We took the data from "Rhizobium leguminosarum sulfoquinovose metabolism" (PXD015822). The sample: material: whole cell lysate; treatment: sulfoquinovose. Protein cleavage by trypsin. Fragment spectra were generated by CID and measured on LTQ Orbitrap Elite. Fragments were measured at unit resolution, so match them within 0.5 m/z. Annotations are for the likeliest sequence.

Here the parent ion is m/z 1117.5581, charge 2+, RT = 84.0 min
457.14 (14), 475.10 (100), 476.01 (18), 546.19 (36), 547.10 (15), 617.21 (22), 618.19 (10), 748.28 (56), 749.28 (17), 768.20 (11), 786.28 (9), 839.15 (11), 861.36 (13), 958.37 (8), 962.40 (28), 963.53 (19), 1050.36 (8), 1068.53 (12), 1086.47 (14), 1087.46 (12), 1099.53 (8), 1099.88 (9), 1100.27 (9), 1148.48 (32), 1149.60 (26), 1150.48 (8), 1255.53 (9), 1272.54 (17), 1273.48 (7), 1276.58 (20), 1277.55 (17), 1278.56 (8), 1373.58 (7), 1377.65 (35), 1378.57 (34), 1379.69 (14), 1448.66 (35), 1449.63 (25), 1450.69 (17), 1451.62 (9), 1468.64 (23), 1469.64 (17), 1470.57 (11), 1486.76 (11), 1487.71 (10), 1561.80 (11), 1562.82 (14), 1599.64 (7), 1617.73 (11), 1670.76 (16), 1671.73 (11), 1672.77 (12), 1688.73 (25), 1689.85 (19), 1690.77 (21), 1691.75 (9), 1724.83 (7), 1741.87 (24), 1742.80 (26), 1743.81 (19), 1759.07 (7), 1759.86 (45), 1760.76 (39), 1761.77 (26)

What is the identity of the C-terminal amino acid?
Residue: lysine (K).

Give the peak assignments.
{"y5": 475.10, "y6": 546.19, "y7": 617.21, "y8": 748.28, "y9": 861.36, "y10": 962.40, "y11": 1148.48, "y12": 1276.58, "y13": 1377.65, "y14": 1448.66, "y15": 1561.80, "y16": 1690.77, "b8": 786.28, "b10": 958.37, "b11": 1086.47, "b12": 1272.54, "b13": 1373.58, "b14": 1486.76, "b15": 1617.73, "b16": 1688.73, "b17": 1759.86, "y5-H2O": 457.14, "b11-H2O": 1068.53, "b12-NH3": 1255.53, "b14-H2O": 1468.64, "b15-H2O": 1599.64, "b16-H2O": 1670.76, "b17-H2O": 1741.87, "y5 13C": 476.01, "y6 13C": 547.10, "y7 13C": 618.19, "y8 13C": 749.28, "y10 13C": 963.53, "b11 13C": 1087.46, "y11 13C": 1149.60, "b12 13C": 1273.48, "y12 13C": 1277.55, "y13 13C": 1378.57, "y14 13C": 1449.63, "b14 13C": 1487.71, "b16 13C": 1689.85, "y16 13C": 1691.75, "b17 13C": 1760.76}

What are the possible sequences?
ASLSGQELATQWTIMAAPGSSK
Conf.: high, 99%

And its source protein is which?
Uncharacterized protein (ELI03_33360, A0A4V2II52, Rhizobium leguminosarum), residues 46 to 67; it is shared, with other genes numbering 1.

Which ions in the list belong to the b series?
b8, b10, b11, b12, b13, b14, b15, b16 and b17.

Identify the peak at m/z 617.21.
That peak, m/z 617.21, is y7: the last 7 residues (AAPGSSK), charge 1+.

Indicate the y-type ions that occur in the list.
y5, y6, y7, y8, y9, y10, y11, y12, y13, y14, y15 and y16.